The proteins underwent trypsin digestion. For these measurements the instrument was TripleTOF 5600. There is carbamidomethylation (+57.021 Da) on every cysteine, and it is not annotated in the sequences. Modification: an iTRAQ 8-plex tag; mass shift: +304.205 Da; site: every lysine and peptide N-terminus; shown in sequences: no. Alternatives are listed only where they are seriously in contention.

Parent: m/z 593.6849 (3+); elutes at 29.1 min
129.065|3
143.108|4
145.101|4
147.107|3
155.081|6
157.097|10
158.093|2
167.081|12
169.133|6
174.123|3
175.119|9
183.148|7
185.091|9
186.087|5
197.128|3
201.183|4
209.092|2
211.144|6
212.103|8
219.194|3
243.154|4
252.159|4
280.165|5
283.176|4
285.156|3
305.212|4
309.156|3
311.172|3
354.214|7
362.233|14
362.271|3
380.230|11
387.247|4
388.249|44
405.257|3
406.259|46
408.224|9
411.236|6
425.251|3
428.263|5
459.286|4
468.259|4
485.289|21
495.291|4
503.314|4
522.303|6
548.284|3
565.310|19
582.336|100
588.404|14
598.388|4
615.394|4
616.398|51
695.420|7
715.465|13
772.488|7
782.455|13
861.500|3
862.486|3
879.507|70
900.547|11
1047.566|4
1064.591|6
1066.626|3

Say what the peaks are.
y1 (175.119) | y4 (428.263) | y6 (582.336) | y7 (695.420) | y8 (782.455) | y9 (879.507) | y11 (1064.591) | b1 (406.259) | b2 (503.314) | b3 (616.398) | b4 (715.465) | b5 (772.488) | b6 (900.547) | y1-17 (158.093) | y3-17 (354.214) | y4-17 (411.236) | y5-17 (468.259) | y6-17 (565.310) | y9-18 (861.500) | y9-17 (862.486) | y11-17 (1047.566) | b3-18 (598.388) | b8-18 (1066.626) | a3 (588.404) | internal-PG (155.081) | internal-VG (157.097) | internal-PS-18 (167.081) | internal-PV-28 (169.133) | internal-PI-28 (183.148) | internal-PS (185.091) | internal-GQ (186.087) | internal-PV (197.128) | internal-PI (211.144) | internal-PGG (212.103) | internal-VGQ (285.156) | internal-PGGP (309.156) | internal-GGPV (311.172) | internal-PGGPV (408.224) | internal-PIVGQ (495.291) | intact tag (305.212)

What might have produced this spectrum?
1. TPIVGQPSIPGGPVR (99%)

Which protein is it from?
Alpha-2-HS-glycoprotein (AHSG, P12763, Bos taurus), residues 334 to 348.

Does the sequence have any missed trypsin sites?
No, none.

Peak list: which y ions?
y1, y4, y6, y7, y8, y9 and y11.

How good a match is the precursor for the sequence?
Error -1.6 ppm vs. calculated m/z 593.6859.